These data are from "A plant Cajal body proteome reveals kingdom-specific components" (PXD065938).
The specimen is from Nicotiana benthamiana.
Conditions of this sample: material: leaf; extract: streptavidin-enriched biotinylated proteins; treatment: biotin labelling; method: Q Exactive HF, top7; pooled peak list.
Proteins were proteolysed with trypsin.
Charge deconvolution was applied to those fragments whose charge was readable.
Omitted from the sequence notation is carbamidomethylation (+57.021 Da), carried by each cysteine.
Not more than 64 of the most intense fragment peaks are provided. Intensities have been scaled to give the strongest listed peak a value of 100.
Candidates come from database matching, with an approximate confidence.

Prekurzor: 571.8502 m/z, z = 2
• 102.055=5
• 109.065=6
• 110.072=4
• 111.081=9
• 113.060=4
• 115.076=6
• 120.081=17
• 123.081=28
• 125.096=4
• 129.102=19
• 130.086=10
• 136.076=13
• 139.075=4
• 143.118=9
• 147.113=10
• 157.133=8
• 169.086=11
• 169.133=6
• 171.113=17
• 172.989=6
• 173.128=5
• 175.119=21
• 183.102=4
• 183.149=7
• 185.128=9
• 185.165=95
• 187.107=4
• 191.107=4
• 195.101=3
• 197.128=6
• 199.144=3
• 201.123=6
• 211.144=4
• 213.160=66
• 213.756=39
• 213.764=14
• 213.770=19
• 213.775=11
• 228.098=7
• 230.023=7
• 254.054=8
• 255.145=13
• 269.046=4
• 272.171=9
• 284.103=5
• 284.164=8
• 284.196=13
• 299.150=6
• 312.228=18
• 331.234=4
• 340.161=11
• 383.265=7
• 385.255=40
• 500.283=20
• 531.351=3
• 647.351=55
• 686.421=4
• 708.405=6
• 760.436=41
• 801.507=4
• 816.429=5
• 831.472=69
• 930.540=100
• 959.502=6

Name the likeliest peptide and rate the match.
1. LVVALFDLPR - near certain, 99%

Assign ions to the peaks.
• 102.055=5 [none]
• 109.065=6 [none]
• 110.072=4 [none]
• 111.081=9 [none]
• 113.060=4 [none]
• 115.076=6 [none]
• 120.081=17 [immonium F]
• 123.081=28 [none]
• 125.096=4 [none]
• 129.102=19 [none]
• 130.086=10 [none]
• 136.076=13 [none]
• 139.075=4 [none]
• 143.118=9 [VA-CO internal]
• 147.113=10 [none]
• 157.133=8 [AL-CO internal]
• 169.086=11 [none]
• 169.133=6 [none]
• 171.113=17 [VA internal]
• 172.989=6 [none]
• 173.128=5 [none]
• 175.119=21 [y1]
• 183.102=4 [none]
• 183.149=7 [LP-CO internal]
• 185.128=9 [AL internal]
• 185.165=95 [a2]
• 187.107=4 [none]
• 191.107=4 [none]
• 195.101=3 [none]
• 197.128=6 [none]
• 199.144=3 [VV internal]
• 201.123=6 [none]
• 211.144=4 [LP internal]
• 213.160=66 [b2]
• 213.756=39 [none]
• 213.764=14 [none]
• 213.770=19 [none]
• 213.775=11 [none]
• 228.098=7 [none]
• 230.023=7 [none]
• 254.054=8 [none]
• 255.145=13 [y2-NH3]
• 269.046=4 [none]
• 272.171=9 [y2]
• 284.103=5 [none]
• 284.164=8 [none]
• 284.196=13 [VAL internal]
• 299.150=6 [none]
• 312.228=18 [b3]
• 331.234=4 [none]
• 340.161=11 [none]
• 383.265=7 [b4]
• 385.255=40 [y3]
• 500.283=20 [y4]
• 531.351=3 [none]
• 647.351=55 [y5]
• 686.421=4 [none]
• 708.405=6 [none]
• 760.436=41 [y6]
• 801.507=4 [none]
• 816.429=5 [none]
• 831.472=69 [y7]
• 930.540=100 [y8]
• 959.502=6 [none]

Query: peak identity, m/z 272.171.
m/z 272.171 is y2: the last 2 residues (PR), charge 1+.

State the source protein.
NF-X1-type zinc finger protein NFXL1 (LOC104218655, A0A1U7VYN9, Nicotiana sylvestris), residues 919 to 928; it is shared, with other genes numbering 1.